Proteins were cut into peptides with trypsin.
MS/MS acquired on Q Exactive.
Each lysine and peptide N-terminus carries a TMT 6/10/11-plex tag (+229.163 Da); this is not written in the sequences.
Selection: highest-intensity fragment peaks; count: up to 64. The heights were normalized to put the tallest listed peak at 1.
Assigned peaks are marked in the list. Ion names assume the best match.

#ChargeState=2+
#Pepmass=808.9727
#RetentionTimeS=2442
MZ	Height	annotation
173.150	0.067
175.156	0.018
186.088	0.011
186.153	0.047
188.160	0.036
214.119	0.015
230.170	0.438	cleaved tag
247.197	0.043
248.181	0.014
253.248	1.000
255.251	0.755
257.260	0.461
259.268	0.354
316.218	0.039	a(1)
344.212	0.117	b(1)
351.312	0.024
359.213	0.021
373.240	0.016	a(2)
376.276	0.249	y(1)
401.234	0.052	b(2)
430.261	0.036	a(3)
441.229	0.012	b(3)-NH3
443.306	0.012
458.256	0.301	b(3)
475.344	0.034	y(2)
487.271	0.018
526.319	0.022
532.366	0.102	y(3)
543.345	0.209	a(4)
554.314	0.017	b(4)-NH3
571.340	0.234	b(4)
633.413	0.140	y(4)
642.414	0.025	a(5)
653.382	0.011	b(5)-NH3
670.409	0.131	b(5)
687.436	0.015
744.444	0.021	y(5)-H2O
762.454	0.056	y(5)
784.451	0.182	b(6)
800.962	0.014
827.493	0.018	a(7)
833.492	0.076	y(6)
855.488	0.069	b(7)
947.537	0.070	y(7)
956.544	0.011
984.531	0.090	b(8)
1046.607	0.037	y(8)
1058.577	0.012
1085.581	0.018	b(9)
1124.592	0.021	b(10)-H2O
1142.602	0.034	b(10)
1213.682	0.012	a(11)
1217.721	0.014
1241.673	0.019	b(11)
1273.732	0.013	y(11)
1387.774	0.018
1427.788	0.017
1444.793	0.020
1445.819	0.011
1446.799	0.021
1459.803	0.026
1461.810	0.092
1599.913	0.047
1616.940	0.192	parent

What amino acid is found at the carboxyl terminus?
The residue is lysine (K).

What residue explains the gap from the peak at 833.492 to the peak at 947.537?
The interval measures 114.045 and matches asparagine (N), residue mass 114.043.

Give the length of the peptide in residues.
Residue count: 12.

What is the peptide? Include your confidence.
NGGIVNAETGVK
Match confidence: confident
Could also be: -

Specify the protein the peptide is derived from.
Chaperone protein ClpB1 (KIW84_041583, A0A9D4XD03, Pisum sativum), residues 867 to 878 (shared; other genes: 1).

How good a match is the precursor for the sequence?
Referenced to the computed m/z of 808.9722, the error is +0.6 ppm.

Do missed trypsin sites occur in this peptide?
Count: 0.